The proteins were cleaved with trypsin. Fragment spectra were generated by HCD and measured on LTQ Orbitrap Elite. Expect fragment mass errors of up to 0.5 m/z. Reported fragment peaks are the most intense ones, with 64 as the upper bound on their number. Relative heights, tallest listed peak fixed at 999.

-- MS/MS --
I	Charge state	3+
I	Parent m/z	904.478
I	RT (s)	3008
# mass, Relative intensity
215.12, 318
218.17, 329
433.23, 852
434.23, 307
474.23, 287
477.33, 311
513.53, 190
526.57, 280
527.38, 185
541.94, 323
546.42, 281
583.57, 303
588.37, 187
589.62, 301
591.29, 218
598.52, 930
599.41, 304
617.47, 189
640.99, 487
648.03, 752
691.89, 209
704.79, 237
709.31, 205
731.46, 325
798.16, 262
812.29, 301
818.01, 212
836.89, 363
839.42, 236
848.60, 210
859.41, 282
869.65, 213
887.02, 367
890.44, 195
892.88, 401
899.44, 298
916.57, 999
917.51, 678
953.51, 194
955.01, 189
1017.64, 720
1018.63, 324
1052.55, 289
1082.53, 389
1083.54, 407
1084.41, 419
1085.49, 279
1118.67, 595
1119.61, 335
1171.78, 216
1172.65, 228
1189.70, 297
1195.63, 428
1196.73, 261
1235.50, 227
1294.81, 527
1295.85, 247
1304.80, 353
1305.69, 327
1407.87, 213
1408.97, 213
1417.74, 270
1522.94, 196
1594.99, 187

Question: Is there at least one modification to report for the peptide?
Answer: No modifications to list.

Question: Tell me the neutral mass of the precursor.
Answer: The m/z less the proton mass (1.00728), all multiplied by 3, is 2710.412 Da.

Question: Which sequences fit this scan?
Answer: ELPGADRETLLVLDATTGQNAISQAK (0.99)

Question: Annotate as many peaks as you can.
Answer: y2 = 218.17 | y4 = 433.23 | y5 = 546.42 | y6 = 617.47 | y7 = 731.46 | y8 = 859.41 | y9 = 916.57 | y10 = 1017.64 | y11 = 1118.67 | y12 = 1189.70 | y13 = 1304.80 | y14 = 1417.74 | y14^2 = 709.31 | y24^2 = 1235.50 | b10 = 1082.53 | b10^2 = 541.94 | b11 = 1195.63 | b11^2 = 598.52 | b12 = 1294.81 | b12^2 = 648.03 | b13 = 1407.87 | b14 = 1522.94 | b21^2 = 1083.54 | y9-NH3 = 899.44 | y12-NH3 = 1172.65 | a2 = 215.12 | b13^2 or y20-H2O^3 = 704.79 | y4 13C = 434.23 | y9 13C = 917.51 | y10 13C = 1018.63 | y11 13C = 1119.61 | b11 13C = 1196.73 | b12 13C = 1295.85 | y13 13C = 1305.69 | b13 13C = 1408.97

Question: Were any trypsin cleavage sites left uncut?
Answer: missed=1; after R7.

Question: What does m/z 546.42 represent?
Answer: The peak at m/z 546.42 comes from y5, that is, the last 5 residues (ISQAK), charge 1+.